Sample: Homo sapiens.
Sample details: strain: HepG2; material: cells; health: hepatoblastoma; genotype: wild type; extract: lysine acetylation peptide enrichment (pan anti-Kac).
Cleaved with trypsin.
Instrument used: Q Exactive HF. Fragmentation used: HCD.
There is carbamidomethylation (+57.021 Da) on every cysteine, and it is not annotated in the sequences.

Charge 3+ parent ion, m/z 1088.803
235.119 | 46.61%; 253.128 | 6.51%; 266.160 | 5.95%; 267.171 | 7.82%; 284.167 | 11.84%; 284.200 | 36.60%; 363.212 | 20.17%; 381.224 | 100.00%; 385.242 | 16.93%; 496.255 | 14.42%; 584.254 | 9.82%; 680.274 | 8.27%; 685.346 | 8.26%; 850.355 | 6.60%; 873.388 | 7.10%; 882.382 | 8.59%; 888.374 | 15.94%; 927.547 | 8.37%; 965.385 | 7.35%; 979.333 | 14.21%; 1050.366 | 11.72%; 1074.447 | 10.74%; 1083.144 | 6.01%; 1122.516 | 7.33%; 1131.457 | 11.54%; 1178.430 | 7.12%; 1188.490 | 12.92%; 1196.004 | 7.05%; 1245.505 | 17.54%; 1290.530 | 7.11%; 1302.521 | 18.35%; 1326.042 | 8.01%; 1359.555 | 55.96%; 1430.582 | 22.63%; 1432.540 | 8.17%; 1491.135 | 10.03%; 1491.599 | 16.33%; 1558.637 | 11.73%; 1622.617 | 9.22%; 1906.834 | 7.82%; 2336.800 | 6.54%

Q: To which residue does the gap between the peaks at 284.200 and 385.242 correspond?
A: For a gap of 101.042, the match is threonine (T), with residue mass 101.048.

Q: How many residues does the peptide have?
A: A total of 37 residues.

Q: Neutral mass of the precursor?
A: 3263.387 Da; that is (m/z − 1.00728) times 3.

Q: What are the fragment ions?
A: 235.119 int(PH) | 266.160 y2-H2O | 267.171 b2-NH3 | 284.167 y2 | 284.200 b2 | 363.212 y3-H2O | 381.224 y3 | 385.242 b3 | 496.255 y4 | 680.274 y14++ | 685.346 b6 | 873.388 b21-H2O++ | 882.382 b21++ | 888.374 y7 | 1074.447 y9 | 1083.144 precursor-NH3+++ | 1122.516 b10 | 1131.457 y10 | 1188.490 y11 | 1196.004 y29-NH3++ | 1245.505 y12 | 1290.530 y31++ | 1302.521 y13 | 1326.042 y32++ | 1359.555 y14 | 1430.582 y15 | 1491.135 b35++ | 1558.637 y17

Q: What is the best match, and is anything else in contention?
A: {"LK(+42.01)TDNAGDQHGGGGGGGGGAGAAGGGGGGENYDDPHK": 0.98}

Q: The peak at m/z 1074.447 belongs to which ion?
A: You are looking at y9 at m/z 1074.447, which corresponds to the last 9 residues (GENYDDPHK), charge 1+.

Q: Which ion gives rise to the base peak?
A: The signal at m/z 381.224 corresponds to y3, namely the last 3 residues (PHK), charge 1+.

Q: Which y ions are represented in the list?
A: y2, y3, y4, y7, y9, y10, y11, y12, y13, y14, y15, y17, y31 and y32.

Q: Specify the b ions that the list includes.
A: b2, b3, b6, b10, b21 and b35.